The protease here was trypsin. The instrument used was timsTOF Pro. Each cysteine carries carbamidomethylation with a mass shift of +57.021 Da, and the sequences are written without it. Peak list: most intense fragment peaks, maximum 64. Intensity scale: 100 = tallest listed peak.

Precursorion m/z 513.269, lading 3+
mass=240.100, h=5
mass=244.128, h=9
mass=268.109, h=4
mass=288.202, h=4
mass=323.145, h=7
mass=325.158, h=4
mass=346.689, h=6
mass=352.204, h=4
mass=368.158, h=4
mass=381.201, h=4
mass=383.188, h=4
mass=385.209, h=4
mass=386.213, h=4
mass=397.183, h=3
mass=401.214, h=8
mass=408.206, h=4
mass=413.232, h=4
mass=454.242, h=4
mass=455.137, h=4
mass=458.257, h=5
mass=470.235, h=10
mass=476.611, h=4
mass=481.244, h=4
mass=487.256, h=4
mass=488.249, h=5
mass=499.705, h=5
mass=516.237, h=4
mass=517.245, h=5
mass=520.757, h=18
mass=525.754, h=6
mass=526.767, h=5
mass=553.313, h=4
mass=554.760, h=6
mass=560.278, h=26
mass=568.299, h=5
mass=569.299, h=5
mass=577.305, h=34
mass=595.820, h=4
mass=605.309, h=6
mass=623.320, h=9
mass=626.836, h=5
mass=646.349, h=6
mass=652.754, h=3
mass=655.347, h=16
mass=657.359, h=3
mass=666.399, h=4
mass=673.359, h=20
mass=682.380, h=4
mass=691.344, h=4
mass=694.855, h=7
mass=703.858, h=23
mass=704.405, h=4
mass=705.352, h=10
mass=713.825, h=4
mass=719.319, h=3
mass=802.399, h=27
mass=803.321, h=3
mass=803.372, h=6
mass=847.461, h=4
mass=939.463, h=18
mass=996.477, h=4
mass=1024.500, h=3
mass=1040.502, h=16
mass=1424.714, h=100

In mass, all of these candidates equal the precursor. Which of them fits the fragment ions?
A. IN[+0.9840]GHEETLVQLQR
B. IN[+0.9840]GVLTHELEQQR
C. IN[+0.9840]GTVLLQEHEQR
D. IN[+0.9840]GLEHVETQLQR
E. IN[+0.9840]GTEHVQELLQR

B
b and y ion matches: 3 for A, 12 for B, 6 for C, 3 for D and 4 for E.

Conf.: high
Fragment matches: 560.278 y4, 673.359 y5, 802.399 y6, 939.463 y7, 470.235 y7²⁺, 1040.502 y8, 520.757 y8²⁺, 577.305 y9²⁺, 626.836 y10²⁺, 655.347 y11²⁺, 1424.714 y12, 385.209 b4, 568.299 y9-H2O²⁺, 646.349 y11-H2O²⁺, 703.858 y12-H2O²⁺, 481.244 b9-NH3²⁺, 368.158 internal THE